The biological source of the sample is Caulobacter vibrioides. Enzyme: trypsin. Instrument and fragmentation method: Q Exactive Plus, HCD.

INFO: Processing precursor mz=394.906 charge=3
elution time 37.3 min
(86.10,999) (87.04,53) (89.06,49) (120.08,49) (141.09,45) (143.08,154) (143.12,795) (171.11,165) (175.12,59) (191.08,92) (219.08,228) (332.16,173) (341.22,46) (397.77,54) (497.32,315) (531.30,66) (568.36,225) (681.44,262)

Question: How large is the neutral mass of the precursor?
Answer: 1181.696 Da, i.e. (m/z − 1.00728) × 3.

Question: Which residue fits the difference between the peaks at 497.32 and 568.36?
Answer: Subtraction gives 71.04, which matches the residue mass of alanine (A) (71.04).

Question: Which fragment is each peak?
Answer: y1+ = 175.12, y4+ = 497.32, y5+ = 568.36, y6+ = 681.44, y6++ = 341.22, y7++ = 397.77, b2+ = 171.11, a2+ = 143.12, internal-SM-CO = 191.08, internal-SM = 219.08, internal-LSM = 332.16, imm(L/I) = 86.10

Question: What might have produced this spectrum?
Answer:
#1 GLSMLLAPKPR: near certain

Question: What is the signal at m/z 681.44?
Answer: Peak m/z 681.44 -> y6+: the last 6 residues (LAPKPR), charge 1+.

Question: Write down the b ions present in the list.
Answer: b2.

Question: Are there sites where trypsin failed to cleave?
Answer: No missed sites.